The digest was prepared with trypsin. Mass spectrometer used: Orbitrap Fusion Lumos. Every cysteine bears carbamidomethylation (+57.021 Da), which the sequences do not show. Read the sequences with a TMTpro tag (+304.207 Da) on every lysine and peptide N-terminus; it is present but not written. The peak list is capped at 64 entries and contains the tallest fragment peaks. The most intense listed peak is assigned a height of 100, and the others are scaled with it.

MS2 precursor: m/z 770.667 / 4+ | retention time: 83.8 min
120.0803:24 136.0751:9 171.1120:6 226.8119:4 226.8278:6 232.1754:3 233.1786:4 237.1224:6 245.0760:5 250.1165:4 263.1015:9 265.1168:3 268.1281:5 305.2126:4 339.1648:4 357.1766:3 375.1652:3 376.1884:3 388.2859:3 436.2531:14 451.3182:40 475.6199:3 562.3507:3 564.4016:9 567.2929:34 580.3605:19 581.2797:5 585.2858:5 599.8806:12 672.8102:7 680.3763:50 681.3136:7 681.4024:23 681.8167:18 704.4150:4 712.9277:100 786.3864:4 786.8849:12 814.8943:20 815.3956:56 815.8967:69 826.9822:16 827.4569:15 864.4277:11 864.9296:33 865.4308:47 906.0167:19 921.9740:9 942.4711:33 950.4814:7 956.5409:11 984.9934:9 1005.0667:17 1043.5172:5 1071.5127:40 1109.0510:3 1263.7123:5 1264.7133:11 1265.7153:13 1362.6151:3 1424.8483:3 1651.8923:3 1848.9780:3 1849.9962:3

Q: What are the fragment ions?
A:
  120.08 Imm-F
  245.08 internal-DE
  263.10 internal-FD
  305.21 cleaved tag
  357.18 internal-PTSA
  436.25 b1
  451.32 y1
  475.62 y9 3+
  564.40 y2
  567.29 b2
  585.29 internal-PTSALD
  599.88 y7 2+
  680.38 b3
  704.42 y9-NH3 2+
  712.93 y9 2+
  826.98 y11 2+
  906.02 y13 2+
  942.47 b5
  956.54 y14 2+
  1005.07 y15 2+
  1043.52 a6
  1071.51 b6
  1424.85 y9

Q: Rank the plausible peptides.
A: MMLFDEPTSALDPELRHEVLK (99%)

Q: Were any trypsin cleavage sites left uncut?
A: 1 missed: after R16.

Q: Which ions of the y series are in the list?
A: y1, y2, y7, y9, y11, y13, y14 and y15.